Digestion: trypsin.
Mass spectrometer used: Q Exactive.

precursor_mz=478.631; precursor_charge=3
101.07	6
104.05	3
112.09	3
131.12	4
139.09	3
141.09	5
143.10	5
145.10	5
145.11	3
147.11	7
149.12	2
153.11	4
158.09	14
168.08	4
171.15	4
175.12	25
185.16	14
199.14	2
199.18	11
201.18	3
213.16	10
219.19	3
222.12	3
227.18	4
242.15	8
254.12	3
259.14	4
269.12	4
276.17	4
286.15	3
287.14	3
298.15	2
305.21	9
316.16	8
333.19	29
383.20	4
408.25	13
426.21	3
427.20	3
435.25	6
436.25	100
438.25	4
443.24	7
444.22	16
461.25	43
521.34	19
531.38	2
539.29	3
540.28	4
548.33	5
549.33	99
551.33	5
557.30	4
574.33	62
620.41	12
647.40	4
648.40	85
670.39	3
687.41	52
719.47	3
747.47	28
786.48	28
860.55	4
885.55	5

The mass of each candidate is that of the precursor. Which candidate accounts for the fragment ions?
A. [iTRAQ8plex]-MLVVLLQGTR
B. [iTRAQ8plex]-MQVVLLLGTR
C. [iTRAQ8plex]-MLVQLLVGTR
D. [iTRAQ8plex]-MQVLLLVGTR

Option: A; peptide: [iTRAQ8plex]-MLVVLLQGTR. How many b and y ions match? 13 for A, 4 for B, 8 for C and 4 for D.

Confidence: secure, 99%
Peak identities: {"b1": 436.25, "b2": 549.33, "b3": 648.40, "y5": 574.33, "y6": 687.41, "y4": 461.25, "y3": 333.19, "y7": 786.48, "b4": 747.47, "y1": 175.12, "a2": 521.34, "y4-NH3": 444.22, "y1-NH3": 158.09, "LV-CO internal": 185.16, "a1": 408.25, "a3": 620.41, "LL-CO internal": 199.18, "LV internal": 213.16, "y3-NH3": 316.16, "LQ internal": 242.15, "y4-H2O": 443.24, "imm. Q": 101.07, "y8": 885.55, "y2": 276.17, "b5": 860.55, "y2-NH3": 259.14, "LL internal": 227.18, "y5-NH3": 557.30, "QGT-H2O internal": 269.12, "VV-CO internal": 171.15, "imm. R-NH3": 112.09, "y6-NH3": 670.39, "imm. M": 104.05, "y4-H2O(2+)": 222.12, "QGT internal": 287.14, "VV internal": 199.14}